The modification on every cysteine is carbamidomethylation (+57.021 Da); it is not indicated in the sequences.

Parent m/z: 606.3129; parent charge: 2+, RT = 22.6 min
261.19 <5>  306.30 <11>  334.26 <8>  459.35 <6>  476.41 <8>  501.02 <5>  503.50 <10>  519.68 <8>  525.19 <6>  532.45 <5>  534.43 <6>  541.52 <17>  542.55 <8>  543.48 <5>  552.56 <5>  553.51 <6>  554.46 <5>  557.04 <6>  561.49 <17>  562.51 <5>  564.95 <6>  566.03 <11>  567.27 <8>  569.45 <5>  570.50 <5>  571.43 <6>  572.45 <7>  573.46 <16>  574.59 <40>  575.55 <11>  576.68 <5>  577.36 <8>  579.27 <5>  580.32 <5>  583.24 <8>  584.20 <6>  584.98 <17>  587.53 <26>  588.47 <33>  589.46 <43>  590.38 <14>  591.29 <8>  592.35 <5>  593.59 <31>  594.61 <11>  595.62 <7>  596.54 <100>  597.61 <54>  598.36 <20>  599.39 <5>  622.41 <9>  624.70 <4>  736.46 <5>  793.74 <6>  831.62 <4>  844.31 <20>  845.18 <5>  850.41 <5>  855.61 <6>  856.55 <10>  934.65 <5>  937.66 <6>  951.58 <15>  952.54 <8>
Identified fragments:
622.41	y5
736.46	y6 +N
850.41	y7 +N
951.58	y8 +T
261.19	b2 +M[+15.9949]I
937.66	b8
459.35	b4-NH3
572.45	b5-H2O
334.26	a3
952.54	y8 isotope
Suggested sequence: M[+15.9949]ITNNPHLQK
Reliability: firm
Other possibilities: n/a
Calculated monoisotopic mass: 1210.6128 Da
Mass error: -1.3 ppm
Bond coverage: 5 of 9
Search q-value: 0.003
Protein match: Metabotropic glycine receptor (Gpr158, Q8C419)
Species: Mus musculus
Measured neutral mass: 1210.611 Da

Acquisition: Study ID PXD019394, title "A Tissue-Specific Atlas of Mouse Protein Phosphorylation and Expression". Taxonomy: Mus musculus. The sample: run type: fraction series; material: brain; extract: whole proteome, in-gel tryptic digest; fraction: 3. Peptides were produced with trypsin as the protease. Recorded with CID fragmentation (instrument: LTQ Orbitrap). Fragment tolerance: 0.5 m/z.